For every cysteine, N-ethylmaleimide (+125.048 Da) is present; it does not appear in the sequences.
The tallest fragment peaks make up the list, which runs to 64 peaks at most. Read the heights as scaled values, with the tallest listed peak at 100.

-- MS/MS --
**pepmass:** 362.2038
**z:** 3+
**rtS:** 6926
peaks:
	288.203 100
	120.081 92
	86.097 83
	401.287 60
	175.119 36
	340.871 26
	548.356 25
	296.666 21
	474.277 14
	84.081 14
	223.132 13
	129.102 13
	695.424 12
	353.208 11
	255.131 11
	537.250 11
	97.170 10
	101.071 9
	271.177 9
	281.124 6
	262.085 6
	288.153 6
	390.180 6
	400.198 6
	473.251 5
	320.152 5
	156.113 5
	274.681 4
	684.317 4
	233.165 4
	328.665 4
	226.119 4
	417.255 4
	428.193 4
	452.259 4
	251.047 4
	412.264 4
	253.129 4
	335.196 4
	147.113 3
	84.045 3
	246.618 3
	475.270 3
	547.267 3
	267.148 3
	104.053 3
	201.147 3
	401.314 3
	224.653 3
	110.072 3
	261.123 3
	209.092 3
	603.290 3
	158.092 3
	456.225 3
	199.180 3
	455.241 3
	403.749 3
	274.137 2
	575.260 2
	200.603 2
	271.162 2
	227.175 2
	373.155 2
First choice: M[Oxidation]NKFFILR
Conf.: firm
Alternatives: none in contention
Chemical formula: C51H81N13O11S
Calculated monoisotopic mass: 1083.5899 Da
Precursor mass error: -0.3 ppm
Share of listed intensity explained: 71%
Protein's organism: Drosophila melanogaster
Neutral mass: 1083.590 Da
Stretches of unproven order: M1-N2
Assignments: y2 at 288.203, immonium F at 120.081, immonium L/I at 86.097, y3 at 401.287, y1 at 175.119, parent-CH4SO³⁺ at 340.871, y4 at 548.356, immonium K-NH3 at 84.081, y5 at 695.424, b4 at 537.250, y2-NH3 at 271.177, b2 at 262.085, b3 at 390.180, b4-CH4SO at 473.251, y4²⁺ at 274.681, b5 at 684.317, y6²⁺ at 412.264, immonium M at 104.053, y3²⁺ at 201.147, y1-NH3 at 158.092, int. IL-CO at 199.180, y6-NH3²⁺ at 403.749, int. IL at 227.175, b3-NH3 at 373.155

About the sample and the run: Material from Drosophila melanogaster was analysed. Proteins were digested with trypsin. Mass spectrometer Q Exactive Plus, fragmentation HCD.